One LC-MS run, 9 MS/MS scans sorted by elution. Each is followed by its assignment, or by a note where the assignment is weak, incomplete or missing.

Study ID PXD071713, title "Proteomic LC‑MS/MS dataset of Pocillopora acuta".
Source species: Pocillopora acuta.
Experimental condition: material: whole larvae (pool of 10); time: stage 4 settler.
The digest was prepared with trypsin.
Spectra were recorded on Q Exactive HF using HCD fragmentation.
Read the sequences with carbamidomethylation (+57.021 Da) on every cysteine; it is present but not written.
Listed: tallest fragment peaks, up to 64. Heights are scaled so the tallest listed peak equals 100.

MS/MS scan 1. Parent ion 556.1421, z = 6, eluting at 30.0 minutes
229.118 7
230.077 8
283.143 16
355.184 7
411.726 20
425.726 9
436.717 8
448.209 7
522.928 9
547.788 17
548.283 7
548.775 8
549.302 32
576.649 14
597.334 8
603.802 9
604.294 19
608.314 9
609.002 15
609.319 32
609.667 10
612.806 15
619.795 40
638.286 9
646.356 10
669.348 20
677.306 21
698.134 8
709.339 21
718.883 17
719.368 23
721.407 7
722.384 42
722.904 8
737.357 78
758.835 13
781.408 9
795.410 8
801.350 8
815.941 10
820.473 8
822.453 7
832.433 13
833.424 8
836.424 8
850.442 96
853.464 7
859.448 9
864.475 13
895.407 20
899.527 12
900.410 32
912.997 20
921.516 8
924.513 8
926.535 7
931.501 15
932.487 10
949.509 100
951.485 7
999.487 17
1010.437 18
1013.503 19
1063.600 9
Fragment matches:
  230.08 b(2)+
  576.65 y(14)+++
  609.00 y(15)+++
  646.36 y(10)++
  721.41 y(6)-NH3+
  815.94 y(13)++
  864.48 y(14)++
  913.00 y(15)++
Rank 1: NDIVVSRPPIIYHPPPEIYHRPDIVVHR as its M+3 isotope (0.60); alternatively something unlisted (0.40)
Precursor neutral mass: 3330.809 Da (M+3 peak)

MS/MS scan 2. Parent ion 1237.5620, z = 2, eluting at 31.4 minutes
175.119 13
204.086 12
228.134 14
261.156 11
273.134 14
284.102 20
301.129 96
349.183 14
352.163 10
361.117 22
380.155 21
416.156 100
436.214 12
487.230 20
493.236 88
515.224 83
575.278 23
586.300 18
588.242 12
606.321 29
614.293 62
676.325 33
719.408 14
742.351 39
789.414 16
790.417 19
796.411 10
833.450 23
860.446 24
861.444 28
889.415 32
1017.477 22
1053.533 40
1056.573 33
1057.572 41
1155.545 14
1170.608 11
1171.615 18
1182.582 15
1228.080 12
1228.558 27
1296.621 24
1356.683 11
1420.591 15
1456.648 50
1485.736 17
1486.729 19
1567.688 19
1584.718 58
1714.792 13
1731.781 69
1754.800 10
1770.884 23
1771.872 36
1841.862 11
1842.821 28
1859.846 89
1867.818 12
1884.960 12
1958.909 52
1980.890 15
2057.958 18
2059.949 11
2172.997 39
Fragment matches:
  175.12 y(1)+
  228.13 VQ internal
  273.13 a(2)+
  301.13 b(2)+
  349.18 y(3)+
  352.16 HDV internal
  416.16 b(3)+
  436.21 y(4)+
  487.23 a(4)+
  493.24 y(5)+
  515.22 b(4)+
  586.30 a(5)+
  606.32 y(6)+
  614.29 b(5)+
  719.41 y(7)+
  742.35 b(6)+
  833.45 y(8)+
  889.42 b(7)+
  1017.48 b(8)+
  1053.53 y(10)+
  1182.58 y(11)+
  1228.56 p-NH3++
  1296.62 y(12)+
  1420.59 b(11)+
  1456.65 y(13)+
  1567.69 y(14)-NH3+
  1584.72 y(14)+
  1731.78 y(15)+
  1842.82 y(16)-NH3+
  1859.85 y(16)+
  1867.82 b(15)+
  1958.91 y(17)+
  1980.89 b(16)+
  2057.96 y(18)+
  2173.00 y(19)+
Rank 1: YHDVVQFQCNEGYNLIGSSSR as its M+1 isotope (0.99)
Modifications: only the fixed ones
Bond coverage: 17 of 20
Precursor neutral mass: 2473.109 Da (M+1 peak)

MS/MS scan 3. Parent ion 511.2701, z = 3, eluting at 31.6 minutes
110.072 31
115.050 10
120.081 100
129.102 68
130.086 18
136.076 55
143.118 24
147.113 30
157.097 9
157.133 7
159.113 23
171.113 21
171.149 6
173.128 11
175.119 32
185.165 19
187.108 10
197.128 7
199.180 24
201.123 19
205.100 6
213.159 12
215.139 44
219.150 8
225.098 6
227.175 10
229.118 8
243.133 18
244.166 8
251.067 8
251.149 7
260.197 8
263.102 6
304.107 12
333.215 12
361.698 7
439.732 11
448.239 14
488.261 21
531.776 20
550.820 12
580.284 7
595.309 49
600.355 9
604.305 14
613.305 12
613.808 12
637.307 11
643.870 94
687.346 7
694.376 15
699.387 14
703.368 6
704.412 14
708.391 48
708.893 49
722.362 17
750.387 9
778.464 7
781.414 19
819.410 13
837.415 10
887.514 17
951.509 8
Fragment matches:
  110.07 immonium H
  115.05 b(2)+
  120.08 immonium F
  129.10 y(1)-H2O+
  130.09 y(1)-NH3+
  147.11 y(1)+
  225.10 b(3)-H2O+
  333.22 y(3)+
  448.24 y(4)+
  580.28 b(6)+
  595.31 y(5)+
  637.31 b(7)+
  694.38 y(6)+
  750.39 b(8)+
  781.41 y(7)+
  819.41 b(9)-H2O+
  837.42 b(9)+
  951.51 y(9)+
Rank 1: GGQSHLGLSVFDSVK as its M+1 isotope (0.99)
Modifications: none
Bond coverage: 9 of 14
Precursor neutral mass: 1530.788 Da (M+1 peak)

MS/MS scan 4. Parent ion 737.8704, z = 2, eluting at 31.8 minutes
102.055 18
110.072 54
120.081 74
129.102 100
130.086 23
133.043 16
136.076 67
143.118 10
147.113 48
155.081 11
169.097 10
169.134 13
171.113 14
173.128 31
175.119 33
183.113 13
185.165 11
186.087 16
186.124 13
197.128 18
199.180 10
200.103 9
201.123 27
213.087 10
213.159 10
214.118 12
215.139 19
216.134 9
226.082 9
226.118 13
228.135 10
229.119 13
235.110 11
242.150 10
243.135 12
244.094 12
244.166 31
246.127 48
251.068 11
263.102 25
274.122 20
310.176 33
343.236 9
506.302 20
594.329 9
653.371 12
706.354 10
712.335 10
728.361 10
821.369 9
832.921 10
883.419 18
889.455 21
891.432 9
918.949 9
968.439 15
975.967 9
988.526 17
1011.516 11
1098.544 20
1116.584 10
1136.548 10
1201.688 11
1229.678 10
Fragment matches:
  120.08 immonium F
  129.10 y(1)-H2O+
  130.09 y(1)-NH3+
  136.08 immonium Y
  147.11 y(1)+
  235.11 a(2)+
  263.10 b(2)+
  310.18 y(2)+
  506.30 y(4)+
  653.37 y(5)+
  728.36 p-H2O++
  821.37 b(7)+
  883.42 y(7)+
  968.44 b(8)+
  1011.52 y(8)+
  1098.54 y(9)+
Rank 1: FDISKDDFPVYK as its M+1 isotope (0.99)
Modifications: none
Bond coverage: 8 of 11
Precursor neutral mass: 1473.726 Da (M+1 peak)

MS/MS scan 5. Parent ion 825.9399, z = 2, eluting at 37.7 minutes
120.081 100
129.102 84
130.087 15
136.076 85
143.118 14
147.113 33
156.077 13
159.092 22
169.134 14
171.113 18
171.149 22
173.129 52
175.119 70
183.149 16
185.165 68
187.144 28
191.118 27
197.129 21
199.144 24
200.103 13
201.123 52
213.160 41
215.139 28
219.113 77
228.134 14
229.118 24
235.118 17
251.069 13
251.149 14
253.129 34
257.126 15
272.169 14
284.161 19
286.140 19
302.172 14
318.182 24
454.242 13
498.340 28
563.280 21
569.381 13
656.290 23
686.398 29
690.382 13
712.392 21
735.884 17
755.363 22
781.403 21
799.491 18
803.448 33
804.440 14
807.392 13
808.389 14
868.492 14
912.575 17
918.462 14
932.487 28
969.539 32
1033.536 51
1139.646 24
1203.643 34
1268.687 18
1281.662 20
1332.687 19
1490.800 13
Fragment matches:
  120.08 immonium F
  175.12 y(1)+
  191.12 a(2)+
  219.11 b(2)+
  286.14 VEG internal
  318.18 b(3)+
  498.34 y(4)+
  569.38 y(5)+
  803.45 y(7)+
  868.49 y(8)-CH4SO+
  932.49 y(8)+
  969.54 y(9)-CH4SO+
  1033.54 y(9)+
  1139.65 y(11)-CH4SO+
  1203.64 y(11)+
  1268.69 y(12)-CH4SO+
  1332.69 y(12)+
Rank 1: FAVEGLTESM[Oxidation]APLLR as its M+1 isotope (0.99)
Modifications: oxidation on M10
Bond coverage: 9 of 14
Precursor neutral mass: 1649.865 Da (M+1 peak)

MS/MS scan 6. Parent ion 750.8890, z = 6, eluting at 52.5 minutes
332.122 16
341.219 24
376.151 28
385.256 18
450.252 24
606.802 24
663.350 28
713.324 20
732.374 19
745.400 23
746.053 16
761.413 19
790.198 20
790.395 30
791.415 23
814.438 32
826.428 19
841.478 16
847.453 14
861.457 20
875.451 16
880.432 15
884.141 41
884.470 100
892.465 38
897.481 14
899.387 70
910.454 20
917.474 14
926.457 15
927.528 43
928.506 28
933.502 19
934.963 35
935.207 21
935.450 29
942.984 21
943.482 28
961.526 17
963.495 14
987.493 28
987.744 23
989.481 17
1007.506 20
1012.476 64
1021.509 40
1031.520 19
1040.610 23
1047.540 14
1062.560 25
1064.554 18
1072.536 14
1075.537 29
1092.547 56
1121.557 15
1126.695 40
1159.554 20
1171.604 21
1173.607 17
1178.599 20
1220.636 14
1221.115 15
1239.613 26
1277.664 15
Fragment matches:
  341.22 b(3)+
  761.41 y(13)++
  791.42 b(21)+++
  861.46 y(15)++
  942.98 y(16)++
  943.48 y(16)++ isotope
  1007.51 y(17)++
  1121.56 y(19)++
Rank 1: NILLVPIAFTSDHIETLHELDIEYAEEVAHEVGIENIRR as its M+2 isotope (0.50); alternatively N[Deamidated]ILLVPIAFTSDHIETLHELDIEYAEEVAHEVGIENIRR as its M+1 isotope (0.05); alternatively something unlisted (0.45)
The 1 Da shift has two readings: isotope or deamidation.
Precursor neutral mass: 4499.290 Da (M+2 peak)

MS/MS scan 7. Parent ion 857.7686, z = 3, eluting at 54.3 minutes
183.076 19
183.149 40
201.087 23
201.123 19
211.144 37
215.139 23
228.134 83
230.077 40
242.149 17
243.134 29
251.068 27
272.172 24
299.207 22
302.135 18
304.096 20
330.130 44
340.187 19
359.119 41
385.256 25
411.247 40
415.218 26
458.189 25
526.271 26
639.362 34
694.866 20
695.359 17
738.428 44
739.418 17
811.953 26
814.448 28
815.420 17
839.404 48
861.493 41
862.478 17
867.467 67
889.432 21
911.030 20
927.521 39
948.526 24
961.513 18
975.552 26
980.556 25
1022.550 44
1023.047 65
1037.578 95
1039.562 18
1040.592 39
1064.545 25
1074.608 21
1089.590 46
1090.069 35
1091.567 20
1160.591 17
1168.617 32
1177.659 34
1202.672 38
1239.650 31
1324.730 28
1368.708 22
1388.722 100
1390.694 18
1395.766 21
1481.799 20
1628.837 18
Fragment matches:
  183.08 b(2)-H2O+
  201.09 b(2)+
  302.14 a(3)+
  330.13 b(3)+
  411.25 y(3)+
  526.27 y(4)+
  639.36 y(5)+
  738.43 y(6)+
  867.47 y(7)+
  980.56 y(8)+
  1037.58 y(9)+
  1064.55 y(19)++
  1168.62 y(10)+
  1239.65 y(11)+
  1368.71 y(12)+
  1481.80 y(13)+
  1628.84 y(14)+
Rank 1: EAEIADANKFLEAMGLEVLDHVR as its M+1 isotope (0.99)
Modifications: none
Bond coverage: 15 of 22
Precursor neutral mass: 2570.284 Da (M+1 peak)

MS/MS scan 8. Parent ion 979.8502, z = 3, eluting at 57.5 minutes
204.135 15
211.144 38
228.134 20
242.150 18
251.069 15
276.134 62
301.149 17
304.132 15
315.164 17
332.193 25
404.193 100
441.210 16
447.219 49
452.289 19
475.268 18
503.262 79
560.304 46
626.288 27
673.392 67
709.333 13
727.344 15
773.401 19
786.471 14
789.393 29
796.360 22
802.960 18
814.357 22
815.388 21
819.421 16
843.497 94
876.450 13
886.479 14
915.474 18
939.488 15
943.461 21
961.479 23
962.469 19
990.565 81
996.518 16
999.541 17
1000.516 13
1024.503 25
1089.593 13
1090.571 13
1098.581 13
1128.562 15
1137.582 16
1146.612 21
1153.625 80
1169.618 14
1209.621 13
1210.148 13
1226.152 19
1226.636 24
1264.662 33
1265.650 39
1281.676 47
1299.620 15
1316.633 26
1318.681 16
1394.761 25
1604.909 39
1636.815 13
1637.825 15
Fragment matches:
  204.14 y(2)+
  242.15 b(2)+
  819.42 y(7)+
  915.47 y(8)-NH3+
  961.48 y(17)++
  1226.64 y(22)++
Rank 1: QLELFAKAINCPFTLGLSLVECARGK as its M+2 isotope (0.35); alternatively something unlisted (0.65)
Precursor neutral mass: 2936.529 Da (M+2 peak)

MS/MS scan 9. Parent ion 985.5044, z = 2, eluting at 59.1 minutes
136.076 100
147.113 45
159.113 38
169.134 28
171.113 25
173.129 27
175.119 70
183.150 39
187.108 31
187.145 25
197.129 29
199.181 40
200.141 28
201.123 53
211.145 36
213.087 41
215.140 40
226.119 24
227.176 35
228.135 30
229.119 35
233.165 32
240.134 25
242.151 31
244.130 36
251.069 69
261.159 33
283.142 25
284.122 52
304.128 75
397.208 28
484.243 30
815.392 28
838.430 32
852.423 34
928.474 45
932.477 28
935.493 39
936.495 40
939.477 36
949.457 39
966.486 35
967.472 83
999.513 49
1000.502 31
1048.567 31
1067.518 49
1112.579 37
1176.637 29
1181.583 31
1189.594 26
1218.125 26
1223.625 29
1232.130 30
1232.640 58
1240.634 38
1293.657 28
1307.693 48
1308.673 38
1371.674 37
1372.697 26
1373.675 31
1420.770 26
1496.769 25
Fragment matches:
  173.13 a(2)+
  175.12 y(1)+
  201.12 b(2)+
  484.24 b(5)+
  815.39 y(6)+
  928.47 y(7)+
  999.51 y(8)+
  1112.58 y(9)+
  1223.63 y(10)-NH3+
  1240.63 y(10)+
  1307.69 y(11)-CH4SO+
  1371.67 y(11)+
  1420.77 y(12)-CH4SO+
Rank 1: LSPDAIMQLAIQM[Oxidation]AFFR as its M+2 isotope (0.99)
Modifications: oxidation on M13
Bond coverage: 9 of 16
Precursor neutral mass: 1968.994 Da (M+2 peak)